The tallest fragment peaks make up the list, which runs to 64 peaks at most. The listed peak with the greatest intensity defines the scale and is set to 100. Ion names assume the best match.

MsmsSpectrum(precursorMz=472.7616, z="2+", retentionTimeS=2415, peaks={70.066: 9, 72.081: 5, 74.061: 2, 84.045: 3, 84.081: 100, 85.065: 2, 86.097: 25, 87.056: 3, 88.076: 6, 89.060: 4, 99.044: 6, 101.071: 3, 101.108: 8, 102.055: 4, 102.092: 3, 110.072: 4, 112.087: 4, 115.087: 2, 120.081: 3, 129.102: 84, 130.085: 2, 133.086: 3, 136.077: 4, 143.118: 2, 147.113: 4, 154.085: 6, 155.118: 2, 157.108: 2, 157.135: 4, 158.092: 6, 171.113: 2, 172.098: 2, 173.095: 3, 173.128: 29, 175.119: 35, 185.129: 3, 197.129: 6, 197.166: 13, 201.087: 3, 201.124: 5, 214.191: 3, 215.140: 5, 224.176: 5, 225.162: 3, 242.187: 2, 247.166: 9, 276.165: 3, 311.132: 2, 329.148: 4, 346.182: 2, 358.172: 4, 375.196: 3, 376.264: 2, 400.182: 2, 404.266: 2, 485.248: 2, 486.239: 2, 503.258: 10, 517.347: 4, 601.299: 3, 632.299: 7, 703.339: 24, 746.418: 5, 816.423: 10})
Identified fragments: 84.045: E-H2O immonium; 84.081: K-NH3 immonium; 86.097: L/I immonium; 101.071: Q immonium; 101.108: a1; 102.055: E immonium; 112.087: R-NH3 immonium; 157.108: y1-H2O; 158.092: y1-NH3; 175.119: y1; 214.191: a2; 224.176: b2-H2O; 225.162: b2-NH3; 242.187: b2; 329.148: AEQ internal; 358.172: y3-NH3; 375.196: y3; 400.182: AEQA internal; 485.248: y4-H2O; 503.258: y4; 632.299: y5; 703.339: y6; 816.423: y7
Suggested sequence: KLAEQAER
Probability correct: 0.99
Next best: none found
Chemical formula: C39H69N13O14
Calculated mass: 943.5087 Da
Precursor mass error: -0.0 ppm
Matched intensity: 50%
Peptide ends: one end was not made by the enzyme

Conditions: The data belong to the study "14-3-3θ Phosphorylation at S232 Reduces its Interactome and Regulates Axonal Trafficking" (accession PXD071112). Species sampled: Mus musculus. The sample: material: cerebral cortex; genotype: Cre control; sex: female; time: 3 months of age; extract: anti-14-3-3θ immunoprecipitation. Cleaved with trypsin. Acquisition: HCD on LTQ Orbitrap Velos.